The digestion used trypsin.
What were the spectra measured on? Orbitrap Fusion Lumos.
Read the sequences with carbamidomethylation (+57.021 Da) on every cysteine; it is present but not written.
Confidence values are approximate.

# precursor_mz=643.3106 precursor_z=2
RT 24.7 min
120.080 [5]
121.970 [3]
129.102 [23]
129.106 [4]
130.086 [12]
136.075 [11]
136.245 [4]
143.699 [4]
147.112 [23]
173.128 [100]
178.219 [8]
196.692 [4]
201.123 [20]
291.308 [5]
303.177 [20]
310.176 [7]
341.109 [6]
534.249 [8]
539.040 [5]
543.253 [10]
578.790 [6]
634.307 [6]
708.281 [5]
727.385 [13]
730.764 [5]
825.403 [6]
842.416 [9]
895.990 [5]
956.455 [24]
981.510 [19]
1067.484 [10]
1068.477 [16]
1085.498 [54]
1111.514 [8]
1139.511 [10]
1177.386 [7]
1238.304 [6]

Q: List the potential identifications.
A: SIENDNRFYK
Reliability: 0.99

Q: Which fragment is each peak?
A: 173.13 -> a2, 1085.50 -> y8, 956.46 -> y7, 129.10 -> y1-H2O, 147.11 -> y1, 201.12 -> b2, 1068.48 -> y8-NH3, 727.39 -> y5, 130.09 -> y1-NH3, 136.08 -> Y immonium, 1139.51 -> b9, 543.25 -> y8²⁺, 1067.48 -> y8-H2O, 842.42 -> y6, 534.25 -> y8-H2O²⁺, 1111.51 -> a9, 310.18 -> y2, 634.31 -> precursor-H2O²⁺, 120.08 -> F immonium